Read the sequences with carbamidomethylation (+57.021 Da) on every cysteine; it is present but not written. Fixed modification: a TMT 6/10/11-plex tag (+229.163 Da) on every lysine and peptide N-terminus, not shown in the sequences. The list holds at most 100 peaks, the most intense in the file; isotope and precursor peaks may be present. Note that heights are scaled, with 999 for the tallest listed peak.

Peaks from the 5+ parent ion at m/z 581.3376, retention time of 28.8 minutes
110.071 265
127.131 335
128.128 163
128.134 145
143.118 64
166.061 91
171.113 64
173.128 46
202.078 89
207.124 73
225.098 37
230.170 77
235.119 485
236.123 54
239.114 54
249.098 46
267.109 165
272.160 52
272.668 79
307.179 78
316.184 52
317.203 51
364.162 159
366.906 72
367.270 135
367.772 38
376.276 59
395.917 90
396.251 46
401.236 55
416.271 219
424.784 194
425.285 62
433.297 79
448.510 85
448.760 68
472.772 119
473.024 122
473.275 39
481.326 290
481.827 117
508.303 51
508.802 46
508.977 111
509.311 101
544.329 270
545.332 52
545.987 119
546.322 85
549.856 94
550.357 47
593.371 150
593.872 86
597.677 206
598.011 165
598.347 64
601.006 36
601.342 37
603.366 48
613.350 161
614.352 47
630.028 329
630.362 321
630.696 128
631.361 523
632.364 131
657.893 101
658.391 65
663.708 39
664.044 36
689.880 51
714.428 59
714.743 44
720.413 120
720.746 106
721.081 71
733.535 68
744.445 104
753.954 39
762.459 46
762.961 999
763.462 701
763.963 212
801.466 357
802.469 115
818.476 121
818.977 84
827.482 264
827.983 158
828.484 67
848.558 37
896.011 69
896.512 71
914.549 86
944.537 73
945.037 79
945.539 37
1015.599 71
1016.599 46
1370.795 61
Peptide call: SVQSIGLTPHEPLESHIDKK, 99%
Calculated monoisotopic mass: 2901.6532 Da | Precursor mass error: -0.6 ppm | Share of listed intensity explained: 88% | Bond coverage: 19 of 19 | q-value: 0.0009 | Measured neutral mass: 2901.652 Da | Cleavage: one end was not made by the enzyme
Identified fragments:
| m/z | ion |
|---|---|
| 762.961 | y9++ |
| 763.462 | y9++ M+1 |
| 631.361 | b4+ |
| 235.119 | internal-PH |
| 801.466 | b6+ |
| 127.131 | tag reporter |
| 630.028 | y12+++ |
| 630.362 | y12+++ M+1 |
| 481.326 | y4++ |
| 544.329 | b3+ |
| 110.071 | Imm-H |
| 827.482 | y10++ |
| 416.271 | b2+ |
| 763.963 | y9++ M+2 |
| 597.677 | y11+++ |
| 424.784 | y3++ |
| 267.109 | internal-HE |
| 598.011 | y11+++ M+1 |
| 128.128 | tag reporter |
| 613.350 | b4-H2O+ |
| 364.162 | internal-PHE |
| 827.983 | y10++ M+1 |
| 593.371 | y6++ |
| 128.134 | tag reporter |
| 367.270 | y2++ |
| 632.364 | b4+ M+1 |
| 630.696 | y12+++ M+2 |
| 818.476 | y10-H2O++ |
| 720.413 | y15+++ |
| 481.827 | y4++ M+1 |
| 802.469 | b6+ M+1 |
| 508.977 | y9+++ |
| 720.746 | y15+++ M+1 |
| 744.445 | b5+ |
| 509.311 | y9+++ M+1 |
| 657.893 | y7++ |
| 549.856 | y5++ |
| 395.917 | y6+++ |
| 593.872 | y6++ M+1 |
| 914.549 | b7+ |
| 818.977 | y10-H2O++ M+1 |
| 945.037 | y12++ M+1 |
| 230.170 | whole tag |
| 944.537 | y12++ |
| 207.124 | internal-PH-CO |
| 366.906 | y5+++ |
| 721.081 | y15+++ M+2 |
| 896.512 | y11++ M+1 |
| 1015.599 | b8+ |
| 896.011 | y11++ |
| 733.535 | y2+ |
| 828.484 | y10++ M+2 |
| 658.391 | y7++ M+1 |
| 171.113 | internal-IG |
| 143.118 | internal-IG-CO |
| 598.347 | y11+++ M+2 |
| 425.285 | y3++ M+1 |
| 376.276 | y1+ |
| 714.428 | y8++ |
| 239.114 | internal-HE-CO |
| 236.123 | internal-PH M+1 |
| 545.332 | b3+ M+1 |
| 272.160 | internal-GLT |
| 317.203 | b1+ |
| 689.880 | b11++ |
| 603.366 | a4+ |
| 614.352 | b4-H2O+ M+1 |
| 550.357 | y5++ M+1 |
| 1016.599 | b8+ M+1 |
| 396.251 | y6+++ M+1 |
| 249.098 | internal-HE-H2O |
| 753.954 | y9-H2O++ |
| 663.708 | y13+++ |
| 367.772 | y2++ M+1 |
| 945.539 | y12++ M+2 |
| 848.558 | y3+ |
| 225.098 | internal-SH |
| 664.044 | y13+++ M+1 |

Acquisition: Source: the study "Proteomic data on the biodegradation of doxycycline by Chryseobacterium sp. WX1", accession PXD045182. Material from Chryseobacterium sp. P567 was analysed. Experimental condition: strain: WX1; material: cells; time: 24 h; medium: doxycycline degradation medium. Digestion was done with trypsin. Fragmentation by HCD; spectra measured on Orbitrap Exploris 480.